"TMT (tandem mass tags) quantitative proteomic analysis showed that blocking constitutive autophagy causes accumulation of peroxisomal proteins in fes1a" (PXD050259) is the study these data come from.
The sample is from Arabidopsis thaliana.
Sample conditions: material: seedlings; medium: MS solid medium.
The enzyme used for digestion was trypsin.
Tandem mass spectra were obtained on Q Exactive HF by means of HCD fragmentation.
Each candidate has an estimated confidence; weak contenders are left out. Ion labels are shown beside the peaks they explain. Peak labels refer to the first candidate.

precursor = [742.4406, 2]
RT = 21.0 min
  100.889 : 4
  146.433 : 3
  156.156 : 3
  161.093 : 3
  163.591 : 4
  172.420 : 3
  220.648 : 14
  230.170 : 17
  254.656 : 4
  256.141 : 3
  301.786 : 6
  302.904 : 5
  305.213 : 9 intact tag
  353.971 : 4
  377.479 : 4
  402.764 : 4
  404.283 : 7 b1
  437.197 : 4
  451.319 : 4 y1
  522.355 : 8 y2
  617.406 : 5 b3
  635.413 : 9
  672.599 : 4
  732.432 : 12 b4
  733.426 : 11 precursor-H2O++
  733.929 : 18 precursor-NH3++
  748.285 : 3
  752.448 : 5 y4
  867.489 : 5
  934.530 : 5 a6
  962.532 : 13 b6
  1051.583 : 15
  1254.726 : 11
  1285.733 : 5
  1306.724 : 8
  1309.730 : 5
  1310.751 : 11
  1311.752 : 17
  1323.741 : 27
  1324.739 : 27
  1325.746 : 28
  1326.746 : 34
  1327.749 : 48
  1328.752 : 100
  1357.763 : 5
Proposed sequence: (+304.21)-VGRDTEAK(+304.21) [98%]
Mods: a TMTpro tag on the N-terminus and a TMTpro tag on K8; Monoisotopic mass: 1482.8651 Da; Backbone bonds with an ion: 5 of 7; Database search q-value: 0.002; Observed mass: 1482.867 Da; Order taken from the database: G2-R3, T5-E6